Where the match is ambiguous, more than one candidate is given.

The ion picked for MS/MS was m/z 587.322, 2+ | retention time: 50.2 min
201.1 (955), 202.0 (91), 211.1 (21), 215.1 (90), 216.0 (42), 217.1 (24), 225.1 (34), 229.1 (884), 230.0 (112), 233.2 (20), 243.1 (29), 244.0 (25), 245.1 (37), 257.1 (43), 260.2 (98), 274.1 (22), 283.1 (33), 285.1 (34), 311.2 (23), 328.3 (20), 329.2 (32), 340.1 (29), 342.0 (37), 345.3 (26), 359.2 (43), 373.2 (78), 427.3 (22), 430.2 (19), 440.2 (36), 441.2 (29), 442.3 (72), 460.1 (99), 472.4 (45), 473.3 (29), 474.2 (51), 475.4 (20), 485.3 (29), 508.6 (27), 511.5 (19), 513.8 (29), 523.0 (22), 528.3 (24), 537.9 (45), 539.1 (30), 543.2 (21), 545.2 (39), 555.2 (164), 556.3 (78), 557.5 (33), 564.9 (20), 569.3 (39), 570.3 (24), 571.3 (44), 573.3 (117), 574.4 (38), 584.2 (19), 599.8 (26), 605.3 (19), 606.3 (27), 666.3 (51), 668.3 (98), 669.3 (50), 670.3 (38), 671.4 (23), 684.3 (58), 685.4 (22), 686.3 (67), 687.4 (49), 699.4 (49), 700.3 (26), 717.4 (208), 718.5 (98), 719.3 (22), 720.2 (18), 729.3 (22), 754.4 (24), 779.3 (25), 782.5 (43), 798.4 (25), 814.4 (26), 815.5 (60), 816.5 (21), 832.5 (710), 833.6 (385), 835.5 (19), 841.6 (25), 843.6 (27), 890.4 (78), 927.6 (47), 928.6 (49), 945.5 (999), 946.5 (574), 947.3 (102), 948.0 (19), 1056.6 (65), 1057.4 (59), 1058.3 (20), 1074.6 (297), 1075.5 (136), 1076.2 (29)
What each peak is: [(201.1, "a2"), (211.1, "b2-H2O"), (229.1, "b2"), (260.2, "y2"), (373.2, "y3"), (571.3, "y5-NH3"), (699.4, "y6-H2O"), (717.4, "y6"), (718.5, "y6 isotope"), (815.5, "y7-NH3"), (816.5, "y7-NH3 isotope"), (832.5, "y7"), (833.6, "y7 isotope"), (927.6, "y8-H2O"), (945.5, "y8"), (946.5, "y8 isotope"), (1056.6, "y9-H2O"), (1074.6, "y9"), (1075.5, "y9 isotope")]
Candidate sequences:
  VEIDENTILK	very high, 99%
PTMs: none | Molecular formula: C51H88N12O19 | Bonds covered: 6 of 9 | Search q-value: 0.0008 | Measured neutral mass: 1172.629 Da | Residues the ladder does not order: E5-T7, L9-K10

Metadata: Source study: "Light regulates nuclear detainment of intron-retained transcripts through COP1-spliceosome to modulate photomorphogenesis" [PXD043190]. The analysed material came from Arabidopsis thaliana. The sample: genotype: DCS6 overexpression (YFP tag); treatment: immunoprecipitation bait DCS6 (YFP tag). The peptides come from proteins digested with trypsin. Tandem mass spectra were obtained on Orbitrap Fusion by means of HCD fragmentation. Fragment m/z values are accurate only to about 0.5.